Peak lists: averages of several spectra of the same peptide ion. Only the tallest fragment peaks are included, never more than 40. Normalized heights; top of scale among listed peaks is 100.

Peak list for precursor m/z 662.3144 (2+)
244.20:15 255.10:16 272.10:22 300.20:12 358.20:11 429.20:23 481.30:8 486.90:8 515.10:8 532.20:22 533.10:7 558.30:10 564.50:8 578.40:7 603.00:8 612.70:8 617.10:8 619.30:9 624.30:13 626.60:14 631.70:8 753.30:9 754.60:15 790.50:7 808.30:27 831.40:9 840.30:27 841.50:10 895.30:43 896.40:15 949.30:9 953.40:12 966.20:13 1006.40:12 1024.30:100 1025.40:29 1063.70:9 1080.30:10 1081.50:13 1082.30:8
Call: WLESYSEANPK (prob. 0.99)
Molecular formula: C60H86N14O20 | From protein: Transcription elongation factor spt6 (spt6, Q09915) | Residues: 1284-1294 | Organism: Schizosaccharomyces pombe | Order not fixed by the main ion series: W1-L2, E3-S4, Y5-S6, E7-A8, P10-K11
Interpreted peaks:
244.20 y2
358.20 y3
558.30 y5
808.30 y7
1024.30 y9
300.20 b2
966.20 b8
1080.30 b9
790.50 y7-H2O
1006.40 y9-H2O
272.10 a2
429.20 y4 or b3
895.30 y8 or b7
1025.40 y9 iso1

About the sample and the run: The sample was obtained from Schizosaccharomyces pombe. Fragmentation = CID. Fragment masses are of low resolution, good to about 0.5 m/z.